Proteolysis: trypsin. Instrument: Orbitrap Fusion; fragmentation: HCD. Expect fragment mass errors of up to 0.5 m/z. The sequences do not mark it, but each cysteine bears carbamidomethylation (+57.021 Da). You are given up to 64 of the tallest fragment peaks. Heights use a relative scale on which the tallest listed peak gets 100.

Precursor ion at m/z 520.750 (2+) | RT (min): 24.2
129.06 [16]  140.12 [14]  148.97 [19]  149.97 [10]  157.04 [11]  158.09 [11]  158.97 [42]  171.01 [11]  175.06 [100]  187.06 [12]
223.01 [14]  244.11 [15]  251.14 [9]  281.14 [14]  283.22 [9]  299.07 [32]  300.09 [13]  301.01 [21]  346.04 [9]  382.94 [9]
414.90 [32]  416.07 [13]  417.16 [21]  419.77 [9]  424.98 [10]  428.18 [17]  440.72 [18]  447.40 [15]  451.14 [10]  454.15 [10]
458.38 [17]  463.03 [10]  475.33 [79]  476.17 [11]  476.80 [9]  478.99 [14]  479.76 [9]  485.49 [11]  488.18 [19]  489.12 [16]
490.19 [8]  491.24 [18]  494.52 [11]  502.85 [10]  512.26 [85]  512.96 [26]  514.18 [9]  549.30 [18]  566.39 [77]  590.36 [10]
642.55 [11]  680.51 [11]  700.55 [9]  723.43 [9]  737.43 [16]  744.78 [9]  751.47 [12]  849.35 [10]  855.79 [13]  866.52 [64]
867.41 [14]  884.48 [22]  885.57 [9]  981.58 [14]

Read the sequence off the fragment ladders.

The 2+ precursor ion, m/z 520.750, has neutral mass 1039.485 Da.

y series from the C-terminal end, starting value H2O + H+ (19.018):
y1 175.06: +156.04 = R
y(n) 475.33: +300.27 = a gap (could be H + Y, or N + W, in either order)
y(n) 590.36: +115.03 = D
y(n) 737.43: +147.07 = F
y(n) 884.48: +147.05 = F
MH+ - last y ion: 156.01 = R

b ions, from the N-terminus, starting at a proton (1.007):
b(n) 566.39: +565.38 = a gap, left open
b(n) 680.51: +114.12 = N
b(n) 751.47: +70.96 = A
b(n) 866.52: +115.05 = D
How far from the last b ion to MH+ minus water? 155.96 = R

The peptide in the match is RFFDNADR, at 1039.484 Da by calculation.

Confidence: 99%
Interpreted peaks: y1 (175.06); y4 (475.33); b4 (566.39); b7 (866.52); y7 (884.48); b4-17 (549.30); y6 (737.43); b7 13C (867.41); b6 (751.47); b5 (680.51); y4 13C (476.17); y5 (590.36); y7 13C (885.57)